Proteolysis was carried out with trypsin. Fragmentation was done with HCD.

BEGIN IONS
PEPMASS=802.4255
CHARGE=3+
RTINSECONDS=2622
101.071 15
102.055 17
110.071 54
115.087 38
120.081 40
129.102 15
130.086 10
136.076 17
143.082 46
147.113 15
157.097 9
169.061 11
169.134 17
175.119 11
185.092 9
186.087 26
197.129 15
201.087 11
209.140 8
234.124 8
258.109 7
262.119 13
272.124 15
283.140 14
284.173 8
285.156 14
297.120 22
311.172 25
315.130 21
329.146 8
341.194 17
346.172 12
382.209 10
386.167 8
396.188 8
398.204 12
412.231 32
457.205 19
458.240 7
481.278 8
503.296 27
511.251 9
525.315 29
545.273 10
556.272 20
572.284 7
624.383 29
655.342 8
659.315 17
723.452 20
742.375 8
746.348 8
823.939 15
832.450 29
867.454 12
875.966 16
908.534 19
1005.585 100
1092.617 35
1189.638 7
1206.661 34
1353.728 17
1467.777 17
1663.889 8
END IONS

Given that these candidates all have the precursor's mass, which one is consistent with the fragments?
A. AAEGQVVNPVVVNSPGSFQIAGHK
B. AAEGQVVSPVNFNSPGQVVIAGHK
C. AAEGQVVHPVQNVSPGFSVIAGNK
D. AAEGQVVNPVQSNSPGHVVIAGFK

Candidate B: AAEGQVVSPVNFNSPGQVVIAGHK.

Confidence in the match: 0.99
Marked peaks: y1 at 147.113, y2 at 284.173, y3 at 341.194, y4 at 412.231, y5 at 525.315, y6 at 624.383, y7 at 723.452, y9 at 908.534, y10 at 1005.585, y10^2 at 503.296, y11 at 1092.617, y12 at 1206.661, y13 at 1353.728, y14 at 1467.777, y16 at 1663.889, y16^2 at 832.450, y17^2 at 875.966, b2 at 143.082, b3 at 272.124, b4 at 329.146, b5 at 457.205, b6 at 556.272, b7 at 655.342, b8 at 742.375, y1-H2O at 129.102, y1-NH3 at 130.086, y12-NH3 at 1189.638, y16-NH3^2 at 823.939, y17-NH3^2 at 867.454, a2 at 115.087, internal-SP-CO at 157.097, internal-PV-CO at 169.134, internal-SP at 185.092, internal-GQ at 186.087, internal-PV at 197.129, internal-AE at 201.087, internal-NF-CO at 234.124, internal-AEG at 258.109, internal-NF at 262.119, internal-PGQ at 283.140, internal-GQV at 285.156, internal-EGQ-H2O at 297.120, internal-PVN at 311.172, internal-EGQ at 315.130, internal-PGQV at 382.209, internal-AEGQ at 386.167, internal-SPVN at 398.204, internal-PVNF at 458.240, internal-PGQVV at 481.278, internal-PVNFN at 572.284, internal-PVNFNS at 659.315, immonium Q at 101.071, immonium E at 102.055, immonium H at 110.071, immonium F at 120.081